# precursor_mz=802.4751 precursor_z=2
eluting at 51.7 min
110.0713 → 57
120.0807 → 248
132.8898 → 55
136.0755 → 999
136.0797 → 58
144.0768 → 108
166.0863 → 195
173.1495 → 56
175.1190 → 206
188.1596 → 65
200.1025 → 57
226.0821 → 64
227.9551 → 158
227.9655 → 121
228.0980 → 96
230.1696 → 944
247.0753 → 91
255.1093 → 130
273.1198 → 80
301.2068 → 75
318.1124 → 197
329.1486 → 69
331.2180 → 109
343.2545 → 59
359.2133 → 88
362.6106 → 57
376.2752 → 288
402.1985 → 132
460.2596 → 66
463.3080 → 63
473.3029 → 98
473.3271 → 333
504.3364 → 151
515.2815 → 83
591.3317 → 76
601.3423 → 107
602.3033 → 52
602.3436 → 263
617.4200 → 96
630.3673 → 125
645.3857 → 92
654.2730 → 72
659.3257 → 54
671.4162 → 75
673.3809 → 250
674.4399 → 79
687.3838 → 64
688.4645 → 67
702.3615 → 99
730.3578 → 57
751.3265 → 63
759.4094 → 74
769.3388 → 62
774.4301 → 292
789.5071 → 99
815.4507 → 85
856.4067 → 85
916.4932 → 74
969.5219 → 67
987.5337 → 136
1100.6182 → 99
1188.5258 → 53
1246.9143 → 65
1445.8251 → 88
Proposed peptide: (+229.16)-TENQLTAIQK(+229.16)
How sure: 0.99
Lower-ranked matches: none
Precursor mass error: +0.6 ppm
Matched intensity: 28%
Cleavages seen: 8 of 9
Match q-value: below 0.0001
Source protein: LP02603p (Dmel\CG15818, Q9VM16)
Species: Drosophila melanogaster
Precursor neutral mass: 1602.936 Da
Stretches of unproven order: N3-Q4
Matched peaks: [(376.2752, "y1"), (504.3364, "y2"), (617.4200, "y3"), (688.4645, "y4"), (789.5071, "y5"), (331.2180, "b1"), (460.2596, "b2"), (702.3615, "b4"), (815.4507, "b5"), (916.4932, "b6"), (987.5337, "b7"), (1100.6182, "b8"), (969.5219, "b7-H2O"), (230.1696, "intact tag")]

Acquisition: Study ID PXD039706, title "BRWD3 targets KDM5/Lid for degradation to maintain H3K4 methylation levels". The biological source of the sample is Drosophila melanogaster. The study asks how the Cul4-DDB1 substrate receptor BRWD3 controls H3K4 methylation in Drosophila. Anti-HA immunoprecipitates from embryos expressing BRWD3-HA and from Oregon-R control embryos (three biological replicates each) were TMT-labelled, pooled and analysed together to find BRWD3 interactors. Experimental condition: material: embryos; time: 18-24 h after egg laying; extract: anti-HA immunoprecipitation; mixed conditions: BRWD3-HA IP and Oregon-R control IP, 3 replicates each. The sample was digested using trypsin. Instrument: Orbitrap Fusion, HCD.